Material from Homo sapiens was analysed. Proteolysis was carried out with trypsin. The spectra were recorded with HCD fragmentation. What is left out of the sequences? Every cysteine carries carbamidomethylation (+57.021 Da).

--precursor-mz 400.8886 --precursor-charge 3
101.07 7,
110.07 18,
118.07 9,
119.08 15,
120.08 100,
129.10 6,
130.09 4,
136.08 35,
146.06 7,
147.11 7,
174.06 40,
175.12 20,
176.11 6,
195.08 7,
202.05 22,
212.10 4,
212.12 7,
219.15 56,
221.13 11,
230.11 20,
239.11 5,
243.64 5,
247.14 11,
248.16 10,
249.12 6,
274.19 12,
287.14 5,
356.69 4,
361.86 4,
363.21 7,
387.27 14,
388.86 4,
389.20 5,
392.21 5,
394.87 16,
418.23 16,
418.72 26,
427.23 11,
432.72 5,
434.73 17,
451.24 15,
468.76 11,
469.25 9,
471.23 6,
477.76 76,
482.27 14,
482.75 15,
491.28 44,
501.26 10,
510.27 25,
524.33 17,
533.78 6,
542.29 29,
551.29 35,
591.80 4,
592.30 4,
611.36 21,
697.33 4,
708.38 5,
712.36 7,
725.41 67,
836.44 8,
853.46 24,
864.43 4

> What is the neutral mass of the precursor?
The m/z less the proton mass (1.00728), all multiplied by 3, is 1199.644 Da.

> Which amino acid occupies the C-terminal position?
That is arginine (R).

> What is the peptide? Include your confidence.
  VFTQNSHLVR, 0.99

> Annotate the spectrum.
101.07: imm(Q) | 110.07: imm(H) | 120.08: imm(F) | 175.12: y1 | 212.10: internal TQ-H2O | 219.15: a2 | 221.13: internal FT-CO | 230.11: internal TQ | 247.14: b2 | 249.12: internal FT | 274.19: y2 | 363.21: y6++ | 387.27: y3 | 418.23: y7-H2O++ | 418.72: y7-NH3++ | 427.23: y7++ | 468.76: y8-H2O++ | 469.25: y8-NH3++ | 477.76: y8++ | 524.33: y4 | 542.29: y9-H2O++ | 551.29: y9++ | 611.36: y5 | 708.38: y6-NH3 | 725.41: y6 | 836.44: y7-NH3 | 853.46: y7

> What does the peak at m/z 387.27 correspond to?
m/z 387.27 corresponds to y3, i.e. the last 3 residues (LVR), charge 1+.

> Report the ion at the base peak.
Peak m/z 120.08 -> imm(F): the immonium ion of phenylalanine.